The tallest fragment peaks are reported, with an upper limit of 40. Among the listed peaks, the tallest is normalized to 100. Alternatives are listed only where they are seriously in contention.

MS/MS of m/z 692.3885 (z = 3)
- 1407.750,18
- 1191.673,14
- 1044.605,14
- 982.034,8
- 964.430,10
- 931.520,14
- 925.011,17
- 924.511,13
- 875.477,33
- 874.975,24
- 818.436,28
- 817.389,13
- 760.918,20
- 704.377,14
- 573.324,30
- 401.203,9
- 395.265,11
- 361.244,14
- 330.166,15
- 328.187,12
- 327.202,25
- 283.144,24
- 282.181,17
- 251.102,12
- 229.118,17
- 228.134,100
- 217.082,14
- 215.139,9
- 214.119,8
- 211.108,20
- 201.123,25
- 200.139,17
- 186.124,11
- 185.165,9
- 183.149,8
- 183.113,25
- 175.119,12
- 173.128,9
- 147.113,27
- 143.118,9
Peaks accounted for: y1+ at 147.113; y3+ at 361.244; y8+ at 931.520; y9+ at 1044.605; y10+ at 1191.673; y12+ at 1407.750; y12++ at 704.377; y13++ at 760.918; y14++ at 818.436; y15++ at 874.975; y16++ at 924.511; b2+ at 228.134; b3+ at 327.202; b2-NH3+ at 211.108; a2+ at 200.139; internal IS-CO at 173.128; internal IS-H2O at 183.113; internal NV-CO at 186.124; internal IS at 201.123; internal NV at 214.119; internal TL at 215.139; internal SE at 217.082; internal LD at 229.118; internal VLD at 328.187; internal ISE at 330.166; y15++ iso1 at 875.477; y16++ iso1 at 925.011
Proposed sequence: LNVLDISEFLADRIDTLK
Confidence: 0.50
Alternative assignments: LNVLDISEFLADRIDTIK, 0.50
The I/L forms fit the peaks equally well.

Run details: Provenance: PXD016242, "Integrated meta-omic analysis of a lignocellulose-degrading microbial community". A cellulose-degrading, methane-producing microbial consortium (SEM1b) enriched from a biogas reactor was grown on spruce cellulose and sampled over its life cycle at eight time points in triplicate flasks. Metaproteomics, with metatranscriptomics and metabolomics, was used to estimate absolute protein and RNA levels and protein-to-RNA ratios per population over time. Sample conditions: organism: SEM1b microbial consortium (Ruminiclostridium thermocellum, Coprothermobacter proteolyticus, Methanothermobacter thermautotrophicus and others); material: cells from culture; medium: spruce cellulose medium; time: 23 h. The sample was digested using trypsin. These are HCD spectra acquired on Q Exactive.